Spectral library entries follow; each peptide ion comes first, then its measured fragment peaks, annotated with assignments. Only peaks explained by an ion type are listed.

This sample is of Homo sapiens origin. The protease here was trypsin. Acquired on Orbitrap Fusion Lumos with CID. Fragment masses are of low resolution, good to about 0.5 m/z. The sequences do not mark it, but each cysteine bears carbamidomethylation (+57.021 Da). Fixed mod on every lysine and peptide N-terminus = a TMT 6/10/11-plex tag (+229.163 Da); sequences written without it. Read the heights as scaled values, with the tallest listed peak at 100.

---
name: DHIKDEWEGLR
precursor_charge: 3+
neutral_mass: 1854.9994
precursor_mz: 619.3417
Mz: [534.63,660.43,756.89,789.39,790.42]
rel_int: [70,10,100,20,13]
label: ["b5^2","y5","b8^2 or y10^2","y6","y6 isotope"]
Chance of being right: 99%

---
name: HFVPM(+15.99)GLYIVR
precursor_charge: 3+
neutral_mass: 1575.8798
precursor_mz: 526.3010
Mz: [307.27,367.26,429.25,482.89,514.32,550.34,613.39,614.36,720.44,964.58]
rel_int: [3,2,3,100,14,3,45,4,3,4]
label: ["b3^2","b1","b5^2","y8^2","b2 or b7^2","y4","b3","b3 isotope","y6","y8"]
Chance of being right: 99%

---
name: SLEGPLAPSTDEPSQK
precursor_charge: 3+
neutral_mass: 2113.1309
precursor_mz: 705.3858
Mz: [376.30,504.36,591.46,609.41,616.37,688.32,713.39,826.52,897.53,898.59,1217.59,1426.66]
rel_int: [53,38,13,94,12,49,15,12,100,26,16,17]
label: ["y1","y2","y3","y9^2","b4","y4","b5","b6","b7","b7 isotope","y9","b12"]
Chance of being right: 99%